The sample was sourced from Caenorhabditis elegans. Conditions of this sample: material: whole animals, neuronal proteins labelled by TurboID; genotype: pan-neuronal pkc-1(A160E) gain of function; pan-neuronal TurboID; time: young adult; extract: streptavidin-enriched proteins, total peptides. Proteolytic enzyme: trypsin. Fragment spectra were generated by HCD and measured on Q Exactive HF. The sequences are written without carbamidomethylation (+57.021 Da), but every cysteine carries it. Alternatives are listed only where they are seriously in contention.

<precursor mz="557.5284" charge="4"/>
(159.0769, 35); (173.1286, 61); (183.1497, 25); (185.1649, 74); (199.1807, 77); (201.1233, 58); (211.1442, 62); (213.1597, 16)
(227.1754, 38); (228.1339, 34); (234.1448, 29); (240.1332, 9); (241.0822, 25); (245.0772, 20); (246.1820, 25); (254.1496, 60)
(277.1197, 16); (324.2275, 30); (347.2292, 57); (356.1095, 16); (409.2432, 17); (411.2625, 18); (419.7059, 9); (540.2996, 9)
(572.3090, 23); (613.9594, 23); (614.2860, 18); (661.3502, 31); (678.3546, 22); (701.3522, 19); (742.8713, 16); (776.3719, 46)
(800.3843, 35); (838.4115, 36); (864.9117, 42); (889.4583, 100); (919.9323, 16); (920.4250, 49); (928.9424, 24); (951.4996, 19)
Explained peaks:
y2 +VK	246.18
y3 +Y	409.24
y4 +Y	572.31
y5 +E	701.35
y6 +H	838.41
y6^2	419.71
y7 +I	951.50
y8^2 +K	540.30
y10^2 +FE	678.35
y11^2 +E	742.87
y12^2 +D	800.38
y13^2 +E	864.91
y14^2 +Q	928.94
b2 +AS	159.08
y14-18^2	919.93
y14-17^2	920.43
b3-18	254.15
ID: ASLVQEDEFEKIHEYYVK
How sure: almost certain, 99%
Mods: none
Elemental formula: C102H151N23O33
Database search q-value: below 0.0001
Source protein: Arrestin C-terminal-like domain-containing protein (arrd-25, Q17624)
Residues: 127-144
Taxon: Caenorhabditis elegans
Order not shown by the fragments: A1-S2, L3-V4, F9-E10, V17-K18